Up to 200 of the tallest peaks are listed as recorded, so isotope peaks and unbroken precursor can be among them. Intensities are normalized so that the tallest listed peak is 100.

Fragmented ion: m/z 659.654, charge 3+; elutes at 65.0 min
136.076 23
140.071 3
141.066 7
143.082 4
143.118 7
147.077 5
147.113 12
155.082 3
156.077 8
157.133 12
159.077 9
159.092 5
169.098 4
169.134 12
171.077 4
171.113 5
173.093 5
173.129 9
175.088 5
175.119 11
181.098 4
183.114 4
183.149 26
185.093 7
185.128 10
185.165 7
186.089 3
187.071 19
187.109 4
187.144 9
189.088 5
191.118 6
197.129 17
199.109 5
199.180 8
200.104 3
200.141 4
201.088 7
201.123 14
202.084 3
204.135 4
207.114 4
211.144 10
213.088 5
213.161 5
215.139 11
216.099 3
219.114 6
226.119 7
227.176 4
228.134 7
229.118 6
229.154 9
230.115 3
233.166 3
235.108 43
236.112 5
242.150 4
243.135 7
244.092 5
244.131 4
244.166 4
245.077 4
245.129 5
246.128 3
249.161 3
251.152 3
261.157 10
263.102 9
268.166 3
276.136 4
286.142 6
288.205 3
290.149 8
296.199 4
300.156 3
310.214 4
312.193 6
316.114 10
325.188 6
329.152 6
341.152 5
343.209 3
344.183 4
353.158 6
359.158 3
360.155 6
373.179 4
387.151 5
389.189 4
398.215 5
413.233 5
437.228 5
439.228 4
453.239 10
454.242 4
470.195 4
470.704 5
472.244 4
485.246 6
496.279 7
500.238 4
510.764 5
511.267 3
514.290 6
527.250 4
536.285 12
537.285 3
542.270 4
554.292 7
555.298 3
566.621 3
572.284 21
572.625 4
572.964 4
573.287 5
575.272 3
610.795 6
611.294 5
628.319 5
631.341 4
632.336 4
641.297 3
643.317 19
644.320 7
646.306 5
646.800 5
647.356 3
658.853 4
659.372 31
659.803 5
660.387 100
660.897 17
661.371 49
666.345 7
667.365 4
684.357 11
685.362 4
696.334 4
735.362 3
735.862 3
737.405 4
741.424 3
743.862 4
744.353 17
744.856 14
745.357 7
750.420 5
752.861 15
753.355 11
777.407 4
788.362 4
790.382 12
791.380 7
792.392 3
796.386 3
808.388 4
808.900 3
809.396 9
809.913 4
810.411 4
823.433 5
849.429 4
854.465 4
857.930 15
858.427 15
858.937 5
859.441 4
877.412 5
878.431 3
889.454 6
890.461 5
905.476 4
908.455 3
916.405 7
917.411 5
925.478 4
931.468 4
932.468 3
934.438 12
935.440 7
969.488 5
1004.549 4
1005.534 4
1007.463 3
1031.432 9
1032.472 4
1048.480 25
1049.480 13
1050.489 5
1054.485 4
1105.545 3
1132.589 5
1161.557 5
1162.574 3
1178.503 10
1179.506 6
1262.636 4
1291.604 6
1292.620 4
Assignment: DFPIGGQTINGSFASSHGGK (near certain, 99%)
Modified residues: none | Intensity explained: 26%
Matched peaks: y1 = 147.113, y2-NH3 = 187.109, y2 = 204.135, internal IGG = 228.134, a2 = 235.108, a2 isotope = 236.112, y3-NH3 = 244.131, y3 = 261.157, b2 = 263.102, internal PIG = 268.166, internal PIGG = 325.188, b3 = 360.155, y4 = 398.215, y5 = 485.246, internal PIGGQT = 554.292, internal PIGGQT isotope = 555.298, y6 = 572.284, y6 isotope = 573.287, y7 = 643.317, y7 isotope = 644.320, y16-H2O^2+ = 743.862, y16-NH3^2+ = 744.353, y16-NH3^2+ isotope = 744.856, y16-NH3^2+ 2nd isotope = 745.357, y16^2+ = 752.861, y8 = 790.382, y8 isotope = 791.380, y17^2+ = 809.396, y18^2+ = 857.930, y18^2+ isotope = 858.427, y18^2+ 2nd isotope = 858.937, y18^2+ 3rd isotope = 859.441, y9 = 877.412, y19^2+ = 931.468, y10 = 934.438, y10 isotope = 935.440, y11 = 1048.480, y11 isotope = 1049.480, y11 2nd isotope = 1050.489, y12 = 1161.557

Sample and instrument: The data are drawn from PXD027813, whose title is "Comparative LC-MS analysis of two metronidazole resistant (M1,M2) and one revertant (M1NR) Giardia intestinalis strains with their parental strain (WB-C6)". This one is from Giardia lamblia ATCC 50803. Conditions of this sample: material: trophozoite cells; medium: TYI-S-33; strain: WB-C6; genotype: parental, metronidazole sensitive. The digesting enzyme was trypsin. Instrument = Q Exactive Plus; fragmentation = HCD.